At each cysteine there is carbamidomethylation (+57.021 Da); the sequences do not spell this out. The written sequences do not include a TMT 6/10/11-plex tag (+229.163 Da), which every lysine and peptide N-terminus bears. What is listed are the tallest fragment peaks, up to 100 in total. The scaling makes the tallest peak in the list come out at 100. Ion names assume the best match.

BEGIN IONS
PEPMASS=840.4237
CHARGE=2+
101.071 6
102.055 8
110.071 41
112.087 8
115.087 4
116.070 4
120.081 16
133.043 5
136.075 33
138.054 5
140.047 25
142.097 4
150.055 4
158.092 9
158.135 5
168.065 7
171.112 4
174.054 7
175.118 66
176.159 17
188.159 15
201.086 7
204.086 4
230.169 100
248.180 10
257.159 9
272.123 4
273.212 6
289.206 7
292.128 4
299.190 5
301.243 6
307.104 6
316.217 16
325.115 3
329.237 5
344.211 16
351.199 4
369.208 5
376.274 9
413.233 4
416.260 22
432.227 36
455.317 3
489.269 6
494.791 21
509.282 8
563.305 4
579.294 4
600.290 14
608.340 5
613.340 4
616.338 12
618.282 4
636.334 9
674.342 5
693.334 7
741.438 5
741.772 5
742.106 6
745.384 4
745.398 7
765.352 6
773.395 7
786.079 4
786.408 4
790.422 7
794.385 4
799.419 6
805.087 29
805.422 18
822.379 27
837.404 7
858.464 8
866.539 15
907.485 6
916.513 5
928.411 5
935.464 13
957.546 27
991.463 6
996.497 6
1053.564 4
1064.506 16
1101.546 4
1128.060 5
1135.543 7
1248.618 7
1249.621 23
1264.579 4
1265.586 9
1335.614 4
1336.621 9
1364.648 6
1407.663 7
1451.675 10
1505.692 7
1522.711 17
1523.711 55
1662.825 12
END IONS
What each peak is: 175.12 -> y1, 416.26 -> y4, 616.34 -> y6, 745.38 -> y7, 858.46 -> y8, 1101.55 -> y10, 1248.62 -> y11, 432.23 -> b2, 579.29 -> b3, 693.33 -> b4, 822.38 -> b5, 935.46 -> b6, 1064.51 -> b7, 1135.54 -> b8, 1264.58 -> b9, 1335.61 -> b10, 158.09 -> y1-NH3, 257.16 -> y2-NH3, 289.21 -> a1, 794.39 -> a5, 272.12 -> internal AEA, 102.06 -> E immonium, 112.09 -> R-NH3 immonium, 120.08 -> F immonium, 230.17 -> tag ion
Sequence: SDFNELEAEAAVR, almost certain, 99%
Modified residues: only the fixed ones
Elemental formula: C69[13C]4H115N18[15N]O26
Monoisotopic mass: 1678.8365 Da
Precursor error: -2.2 ppm
Share of listed intensity explained: 36%
From protein: Uncharacterized protein (NEMVEDRAFT_v1g203970, A7RYE0)
Protein's organism: Nematostella vectensis
Neutral mass: 1678.833 Da
Residues whose order the peaks leave open: S1-D2, A11-V12

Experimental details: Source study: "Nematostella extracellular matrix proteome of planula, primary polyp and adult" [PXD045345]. The sample derives from Nematostella vectensis. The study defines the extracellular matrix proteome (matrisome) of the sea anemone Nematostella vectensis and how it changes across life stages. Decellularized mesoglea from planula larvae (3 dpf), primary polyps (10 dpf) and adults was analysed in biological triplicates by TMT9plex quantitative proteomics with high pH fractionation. Recorded for this sample: material: decellularized mesoglea (extracellular matrix). Peptides were generated by digestion with trypsin. Spectrometer: Q Exactive.